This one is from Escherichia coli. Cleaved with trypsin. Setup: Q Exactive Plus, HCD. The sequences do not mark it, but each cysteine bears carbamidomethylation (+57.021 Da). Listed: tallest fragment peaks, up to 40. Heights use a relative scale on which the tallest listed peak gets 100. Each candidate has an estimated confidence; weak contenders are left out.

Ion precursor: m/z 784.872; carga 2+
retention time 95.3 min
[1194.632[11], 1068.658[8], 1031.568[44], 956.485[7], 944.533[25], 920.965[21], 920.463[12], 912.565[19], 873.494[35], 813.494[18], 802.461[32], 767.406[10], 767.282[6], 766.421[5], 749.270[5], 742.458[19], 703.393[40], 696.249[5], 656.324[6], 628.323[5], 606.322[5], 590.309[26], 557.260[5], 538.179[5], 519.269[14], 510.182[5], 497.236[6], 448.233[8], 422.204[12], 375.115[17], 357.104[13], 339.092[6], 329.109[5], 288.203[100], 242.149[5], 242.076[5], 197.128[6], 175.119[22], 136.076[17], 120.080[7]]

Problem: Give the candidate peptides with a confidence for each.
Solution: N[+0.9840]GSDYSAAVLAACLR [confident]

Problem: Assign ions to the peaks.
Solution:
- 136.076: Imm-Y
- 175.119: y1
- 242.076: b3-H2O
- 242.149: int AAV
- 288.203: y2
- 357.104: b4-H2O
- 375.115: b4
- 448.233: y3
- 510.182: a5
- 519.269: y4
- 538.179: b5
- 590.309: y5
- 696.249: b7
- 703.393: y6
- 749.270: b8-H2O
- 767.282: b8
- 802.461: y7
- 873.494: y8
- 944.533: y9
- 1031.568: y10
- 1194.632: y11

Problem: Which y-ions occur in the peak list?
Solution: y1, y2, y3, y4, y5, y6, y7, y8, y9, y10 and y11.